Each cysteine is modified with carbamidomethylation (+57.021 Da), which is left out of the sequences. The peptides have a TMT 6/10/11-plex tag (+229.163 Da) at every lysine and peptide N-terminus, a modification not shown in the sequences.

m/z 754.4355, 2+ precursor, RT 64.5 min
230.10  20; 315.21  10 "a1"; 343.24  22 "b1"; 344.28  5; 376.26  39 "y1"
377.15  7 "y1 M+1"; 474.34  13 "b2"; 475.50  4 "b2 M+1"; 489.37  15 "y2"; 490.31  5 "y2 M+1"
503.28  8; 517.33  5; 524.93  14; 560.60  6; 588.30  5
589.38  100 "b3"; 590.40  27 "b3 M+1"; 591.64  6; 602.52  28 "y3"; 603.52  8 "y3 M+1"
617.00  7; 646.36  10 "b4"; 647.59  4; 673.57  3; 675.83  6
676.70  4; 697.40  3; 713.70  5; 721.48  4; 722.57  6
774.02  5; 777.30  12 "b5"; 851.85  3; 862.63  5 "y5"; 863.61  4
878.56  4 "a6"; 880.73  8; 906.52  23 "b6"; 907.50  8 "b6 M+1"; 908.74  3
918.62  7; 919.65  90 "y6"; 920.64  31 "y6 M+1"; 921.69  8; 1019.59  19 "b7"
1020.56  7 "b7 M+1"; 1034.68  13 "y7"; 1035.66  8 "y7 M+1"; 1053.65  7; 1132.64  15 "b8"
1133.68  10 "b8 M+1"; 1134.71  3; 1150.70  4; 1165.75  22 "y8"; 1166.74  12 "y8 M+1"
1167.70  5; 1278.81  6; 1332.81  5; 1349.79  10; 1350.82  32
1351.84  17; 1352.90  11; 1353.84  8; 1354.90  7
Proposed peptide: IMDGMELIK
Match probability: 0.99
Runners-up: none
Formula: C61[13C]8H120N12[15N]2O18S2
Mass error: +0.6 ppm
Intensity explained: 68%
Bond coverage: 8 of 8
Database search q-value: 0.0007
Neutral mass: 1506.856 Da
Order not shown by the fragments: none

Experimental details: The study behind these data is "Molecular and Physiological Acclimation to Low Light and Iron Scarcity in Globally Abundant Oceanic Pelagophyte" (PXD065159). Taxonomy: Pelagomonas calceolata. Sample conditions: strain: CCMP1756; material: cells; medium: Aquil synthetic seawater; mixed conditions: iron replete, deplete and resupply at high and low light, day and night, plus pooled reference; fraction: 3. Proteolytic enzyme: trypsin. Fragment spectra were generated by CID and measured on LTQ Orbitrap Velos. Low-resolution MS/MS; allow 0.5 m/z on fragment masses.